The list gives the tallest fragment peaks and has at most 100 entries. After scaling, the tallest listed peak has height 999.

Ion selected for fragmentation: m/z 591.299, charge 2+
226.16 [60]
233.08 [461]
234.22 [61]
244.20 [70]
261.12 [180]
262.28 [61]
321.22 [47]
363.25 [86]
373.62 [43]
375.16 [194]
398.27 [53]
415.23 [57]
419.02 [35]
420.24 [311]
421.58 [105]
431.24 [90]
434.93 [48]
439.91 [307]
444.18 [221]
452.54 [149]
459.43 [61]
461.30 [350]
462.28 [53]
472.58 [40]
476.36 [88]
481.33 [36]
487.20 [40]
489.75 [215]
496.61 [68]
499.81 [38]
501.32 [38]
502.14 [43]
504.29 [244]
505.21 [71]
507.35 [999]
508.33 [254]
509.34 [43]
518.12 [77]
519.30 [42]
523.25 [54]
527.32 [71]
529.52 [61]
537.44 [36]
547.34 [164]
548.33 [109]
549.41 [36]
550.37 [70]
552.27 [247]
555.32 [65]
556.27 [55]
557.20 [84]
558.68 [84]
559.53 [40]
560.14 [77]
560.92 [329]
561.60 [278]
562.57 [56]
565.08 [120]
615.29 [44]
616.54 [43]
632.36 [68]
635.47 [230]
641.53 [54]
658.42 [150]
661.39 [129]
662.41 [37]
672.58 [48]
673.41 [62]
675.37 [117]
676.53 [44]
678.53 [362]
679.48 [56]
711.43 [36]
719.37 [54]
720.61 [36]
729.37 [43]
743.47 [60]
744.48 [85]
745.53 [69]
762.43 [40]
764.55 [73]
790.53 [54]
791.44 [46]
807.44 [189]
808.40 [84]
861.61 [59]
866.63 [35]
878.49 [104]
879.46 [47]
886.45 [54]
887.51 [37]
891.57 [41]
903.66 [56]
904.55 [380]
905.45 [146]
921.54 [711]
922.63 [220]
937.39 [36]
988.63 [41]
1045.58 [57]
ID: FINEK[+43.0058]SGTSR
How sure: 0.90
Not ruled out: none found
Modified residues: carbamylation on K5 | Molecular formula: C49H80N16O18 | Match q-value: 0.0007
Assignments:
- 233.08: a2
- 261.12: b2
- 363.25: y3
- 375.16: b3
- 420.24: y4
- 461.30: y8++
- 476.36: a4
- 487.20: b4-NH3
- 504.29: b4
- 505.21: b4 M+1
- 507.35: y5
- 508.33: y5 M+1
- 658.42: b5-NH3
- 661.39: y6-NH3
- 662.41: y6-NH3 M+1
- 675.37: b5
- 676.53: b5 M+1
- 678.53: y6
- 679.48: y6 M+1
- 744.48: b6-H2O
- 762.43: b6
- 807.44: y7
- 808.40: y7 M+1
- 921.54: y8
- 922.63: y8 M+1

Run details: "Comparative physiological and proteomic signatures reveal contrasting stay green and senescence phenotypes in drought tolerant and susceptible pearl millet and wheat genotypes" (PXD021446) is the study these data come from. The study's record names Triticum aestivum and [Pennisetum] glaucum subsp. monodii. Sample details: extract: total protein, SDS-PAGE pre-fractionated, in-gel tryptic digest. The proteins were cleaved with trypsin. Recorded with CID fragmentation (instrument: LTQ Orbitrap Elite). Fragment masses are of low resolution, good to about 0.5 m/z.